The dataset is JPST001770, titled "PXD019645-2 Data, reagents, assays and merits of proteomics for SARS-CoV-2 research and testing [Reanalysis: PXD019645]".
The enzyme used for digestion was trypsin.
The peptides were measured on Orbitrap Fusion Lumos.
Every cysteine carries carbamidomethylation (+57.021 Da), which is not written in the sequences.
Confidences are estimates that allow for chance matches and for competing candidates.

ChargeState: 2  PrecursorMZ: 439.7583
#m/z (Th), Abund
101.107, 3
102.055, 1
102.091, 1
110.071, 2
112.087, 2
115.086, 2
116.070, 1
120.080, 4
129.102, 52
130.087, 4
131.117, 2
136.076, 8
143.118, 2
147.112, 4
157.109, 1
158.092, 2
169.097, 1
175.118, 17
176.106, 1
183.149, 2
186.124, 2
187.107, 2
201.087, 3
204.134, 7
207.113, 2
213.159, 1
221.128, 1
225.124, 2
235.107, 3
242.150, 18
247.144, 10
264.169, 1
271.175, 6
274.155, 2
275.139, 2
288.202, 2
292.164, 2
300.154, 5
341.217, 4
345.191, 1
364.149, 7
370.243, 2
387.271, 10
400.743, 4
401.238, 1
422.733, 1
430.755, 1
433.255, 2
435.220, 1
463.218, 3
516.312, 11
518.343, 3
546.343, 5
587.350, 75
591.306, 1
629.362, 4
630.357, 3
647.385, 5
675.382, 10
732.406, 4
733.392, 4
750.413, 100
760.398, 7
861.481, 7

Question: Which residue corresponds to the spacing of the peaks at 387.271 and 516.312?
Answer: Observed 129.041, residue mass 129.043, matched to glutamate (E).

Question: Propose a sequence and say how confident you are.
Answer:
  KYAEVLR [confident, 99%]

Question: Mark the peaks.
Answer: y1 175.118, y2 288.202, y3 387.271, y4 516.312, y5 587.350, y6 750.413, b2 292.164, b5 591.306, y1-H2O 157.109, y1-NH3 158.092, y2-NH3 271.175, y3-NH3 370.243, y6-H2O 732.406, y6-NH3 733.392, b2-H2O 274.155, b2-NH3 275.139, b3-H2O 345.191, a1 101.107, a2 264.169, precursor-H2O(2+) 430.755, AE internal 201.087, YA-CO internal 207.113, VL internal 213.159, YA internal 235.107, AEV internal 300.154, YAE internal 364.149, YAEV internal 463.218, immonium E 102.055, immonium R-NH3 112.087, immonium Y 136.076